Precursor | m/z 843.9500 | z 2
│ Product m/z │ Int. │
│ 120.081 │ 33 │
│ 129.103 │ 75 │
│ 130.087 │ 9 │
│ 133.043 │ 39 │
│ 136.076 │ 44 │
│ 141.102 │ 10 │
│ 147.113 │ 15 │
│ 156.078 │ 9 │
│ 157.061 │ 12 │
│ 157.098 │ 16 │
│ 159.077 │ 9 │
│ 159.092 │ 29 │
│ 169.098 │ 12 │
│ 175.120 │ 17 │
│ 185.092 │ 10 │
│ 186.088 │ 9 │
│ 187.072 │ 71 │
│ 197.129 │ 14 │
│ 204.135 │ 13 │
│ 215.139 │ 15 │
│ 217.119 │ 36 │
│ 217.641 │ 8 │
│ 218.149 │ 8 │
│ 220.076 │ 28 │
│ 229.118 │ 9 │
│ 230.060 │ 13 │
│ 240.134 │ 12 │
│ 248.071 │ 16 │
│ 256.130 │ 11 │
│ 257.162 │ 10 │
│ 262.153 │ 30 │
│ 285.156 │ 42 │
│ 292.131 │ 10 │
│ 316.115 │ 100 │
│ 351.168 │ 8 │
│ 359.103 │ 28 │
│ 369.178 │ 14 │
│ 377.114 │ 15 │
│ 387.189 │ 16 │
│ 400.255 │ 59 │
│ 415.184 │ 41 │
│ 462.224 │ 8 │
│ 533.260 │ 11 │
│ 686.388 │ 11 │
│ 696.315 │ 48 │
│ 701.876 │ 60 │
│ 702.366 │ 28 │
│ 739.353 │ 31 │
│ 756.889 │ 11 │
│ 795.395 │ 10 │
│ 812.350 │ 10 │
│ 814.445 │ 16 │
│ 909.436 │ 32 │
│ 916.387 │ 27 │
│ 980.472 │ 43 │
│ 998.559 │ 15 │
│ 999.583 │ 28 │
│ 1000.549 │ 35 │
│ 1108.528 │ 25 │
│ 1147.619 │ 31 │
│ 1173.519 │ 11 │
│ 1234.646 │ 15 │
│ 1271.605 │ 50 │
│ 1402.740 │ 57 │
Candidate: VGQPASFSVQTNAPVGK (prob. 0.99)
PTMs: none; Elemental formula: C74H119N21O24; Calculated monoisotopic mass: 1685.8737 Da; Error: +7.0 ppm; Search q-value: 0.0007
Peak assignments:
120.081 → imm. F
129.103 → a2+
130.087 → y1-NH3+
147.113 → y1+
157.098 → b2+
204.135 → y2+
256.130 → int PAS
257.162 → a3+
285.156 → b3+
400.255 → y4+
686.388 → y7+
701.876 → y14++
756.889 → y15-H2O++
814.445 → y8+
1000.549 → y10+
1147.619 → y11+
1234.646 → y12+
1402.740 → y14+

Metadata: This one is from Nematostella vectensis. Sample conditions: material: whole polyps (3 females pooled); strain: North Carolina population; treatment: control (20 °C, normal conditions). The enzyme used for digestion was trypsin. The measurements used Q Exactive as the mass spectrometer and HCD for fragmentation.